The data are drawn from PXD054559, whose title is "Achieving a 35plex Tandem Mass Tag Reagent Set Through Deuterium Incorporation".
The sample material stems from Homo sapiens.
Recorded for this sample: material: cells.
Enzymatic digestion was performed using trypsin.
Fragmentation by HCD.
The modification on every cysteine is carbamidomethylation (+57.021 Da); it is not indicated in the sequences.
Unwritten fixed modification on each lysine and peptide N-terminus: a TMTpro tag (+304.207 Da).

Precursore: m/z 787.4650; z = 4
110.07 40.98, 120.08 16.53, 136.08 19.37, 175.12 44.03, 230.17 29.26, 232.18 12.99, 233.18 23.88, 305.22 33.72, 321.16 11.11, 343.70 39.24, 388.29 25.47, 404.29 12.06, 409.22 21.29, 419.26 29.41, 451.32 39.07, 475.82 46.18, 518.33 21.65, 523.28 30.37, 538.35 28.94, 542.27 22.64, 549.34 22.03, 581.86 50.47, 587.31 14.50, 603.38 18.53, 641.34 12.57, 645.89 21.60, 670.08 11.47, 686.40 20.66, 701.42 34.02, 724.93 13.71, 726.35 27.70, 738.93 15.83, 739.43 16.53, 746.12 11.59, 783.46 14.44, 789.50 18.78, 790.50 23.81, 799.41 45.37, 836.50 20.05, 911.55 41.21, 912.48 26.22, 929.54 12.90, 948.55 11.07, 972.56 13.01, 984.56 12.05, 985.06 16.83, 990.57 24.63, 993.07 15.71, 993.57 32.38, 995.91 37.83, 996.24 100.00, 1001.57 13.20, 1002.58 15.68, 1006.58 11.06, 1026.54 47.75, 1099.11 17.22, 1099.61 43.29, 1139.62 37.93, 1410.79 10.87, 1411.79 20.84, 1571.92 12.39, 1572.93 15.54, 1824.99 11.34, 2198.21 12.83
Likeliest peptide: NVKPDQWVKLNLGTVGFYR
Est. probability: 0.99
Molecular formula: C128[13C]21H235N31[15N]6O36; Error: +2.8 ppm; Matched intensity: 44%; Cleavages seen: 14 of 18; Order not shown by the fragments: P4-D5, G13-T14, G16-Y18
Peaks accounted for: 120.08 [imm. F] | 136.08 [imm. Y] | 175.12 [y1+] | 305.22 [tag ion] | 321.16 [y2-NH3+] | 419.26 [b1+] | 475.82 [b3++] | 518.33 [b2+] | 542.27 [y4+] | 581.86 [b5++] | 641.34 [y5+] | 645.89 [b6++] | 670.08 [b9+++] | 738.93 [b7++] | 739.43 [b7++ isotope] | 799.41 [y7+] | 912.48 [y8+] | 984.56 [y14-NH3++] | 985.06 [y14-NH3++ isotope] | 993.07 [y14++] | 993.57 [y14++ isotope] | 1026.54 [y9+] | 1099.11 [y16++] | 1099.61 [y16++ isotope] | 1139.62 [y10+] | 1571.92 [y11+] | 1572.93 [y11+ isotope]